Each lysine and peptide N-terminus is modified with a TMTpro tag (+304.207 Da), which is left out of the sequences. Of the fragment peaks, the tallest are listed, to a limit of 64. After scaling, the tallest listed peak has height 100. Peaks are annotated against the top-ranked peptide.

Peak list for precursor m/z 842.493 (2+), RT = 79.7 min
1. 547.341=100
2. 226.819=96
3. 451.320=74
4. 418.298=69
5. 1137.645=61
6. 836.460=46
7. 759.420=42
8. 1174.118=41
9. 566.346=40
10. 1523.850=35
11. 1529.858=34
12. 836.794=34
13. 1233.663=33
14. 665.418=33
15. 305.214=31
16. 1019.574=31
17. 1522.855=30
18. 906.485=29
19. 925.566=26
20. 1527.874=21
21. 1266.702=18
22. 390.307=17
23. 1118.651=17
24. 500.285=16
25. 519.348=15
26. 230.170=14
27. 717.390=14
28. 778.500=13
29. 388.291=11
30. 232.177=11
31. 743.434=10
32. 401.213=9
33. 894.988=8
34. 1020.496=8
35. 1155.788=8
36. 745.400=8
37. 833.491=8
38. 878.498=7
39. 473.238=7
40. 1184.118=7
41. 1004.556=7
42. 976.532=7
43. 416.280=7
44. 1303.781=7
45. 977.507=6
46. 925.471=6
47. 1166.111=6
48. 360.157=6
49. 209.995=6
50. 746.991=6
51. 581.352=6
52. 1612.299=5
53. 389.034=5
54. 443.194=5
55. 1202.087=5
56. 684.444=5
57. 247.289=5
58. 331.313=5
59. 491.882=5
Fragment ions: intact tag (305.214), internal PDF (360.157), a1 (390.307), b1 (418.298), y1 (451.320), internal PDFI (473.238), a2 (519.348), b2 (547.341), y2 (566.346), y3 (665.418), b4 (759.420), y4 (778.500), precursor-H2O++ (833.491), a5 (878.498), b5 (906.485), y5 (925.566), b6 (1019.574), b7 (1118.651), y7 (1137.645), b8 (1233.663), y8 (1266.702)
Top hit: LEPDFIVDK
Est. probability: 99%
Chemical formula: C66[13C]14H128N12[15N]4O22
Bond coverage: 7 of 8
From protein: Uncharacterized protein (Bd3030, Q6MIW5)
Precursor neutral mass: 1682.971 Da
Stretches of unproven order: P3-D4

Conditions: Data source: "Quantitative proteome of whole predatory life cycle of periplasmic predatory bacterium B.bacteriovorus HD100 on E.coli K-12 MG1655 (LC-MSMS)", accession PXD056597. Species sampled: Bdellovibrio bacteriovorus HD100. Experimental condition: strain: HD100 and K-12 MG1655; material: cell pellet; genotype: wild type; medium: Ca/HEPES buffer. Digestion protease: trypsin. Acquisition was done on Orbitrap Fusion Lumos.